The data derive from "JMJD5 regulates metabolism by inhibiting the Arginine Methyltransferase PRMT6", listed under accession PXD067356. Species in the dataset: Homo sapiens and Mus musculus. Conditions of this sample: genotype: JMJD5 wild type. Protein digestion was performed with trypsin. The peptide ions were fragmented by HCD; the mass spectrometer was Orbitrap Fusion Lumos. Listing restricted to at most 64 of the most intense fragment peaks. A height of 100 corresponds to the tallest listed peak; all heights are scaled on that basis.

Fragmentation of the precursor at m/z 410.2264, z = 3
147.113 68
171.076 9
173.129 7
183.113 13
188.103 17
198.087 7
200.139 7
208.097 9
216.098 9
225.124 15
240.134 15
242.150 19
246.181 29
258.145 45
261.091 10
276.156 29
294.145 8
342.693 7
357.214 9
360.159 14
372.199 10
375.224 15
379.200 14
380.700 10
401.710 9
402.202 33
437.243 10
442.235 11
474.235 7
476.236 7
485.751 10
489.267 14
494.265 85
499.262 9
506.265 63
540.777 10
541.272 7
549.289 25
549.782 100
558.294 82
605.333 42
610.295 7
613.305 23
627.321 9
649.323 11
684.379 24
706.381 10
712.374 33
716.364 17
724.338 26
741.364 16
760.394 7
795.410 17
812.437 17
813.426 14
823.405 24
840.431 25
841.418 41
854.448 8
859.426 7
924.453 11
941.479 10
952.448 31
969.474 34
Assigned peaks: 147.11 (y1 +K); 276.16 (y2 +E); 375.22 (y3 +V); 489.27 (y4 +N); 760.39 (y6 +RD); 380.70 (y6²⁺); 437.24 (y7²⁺ +I); 494.27 (y8²⁺ +N); 558.29 (y9²⁺ +Q); 242.15 (b2 +LQ); 854.45 (b7); 258.15 (y2-H2O); 357.21 (y3-H2O); 485.75 (y8-NH3²⁺); 549.29 (y9-H2O²⁺); 549.78 (y9-NH3²⁺); 225.12 (b2-NH3); 499.26 (NIRD internal)
Rank 1: LQNIRDNVEK
Probability correct: 99%
Calculated monoisotopic mass: 1227.6571 Da
Mass error: +0.2 ppm
Backbone bonds with an ion: 8 of 9
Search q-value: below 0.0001
Organism: Homo sapiens
Order taken from the database: R5-D6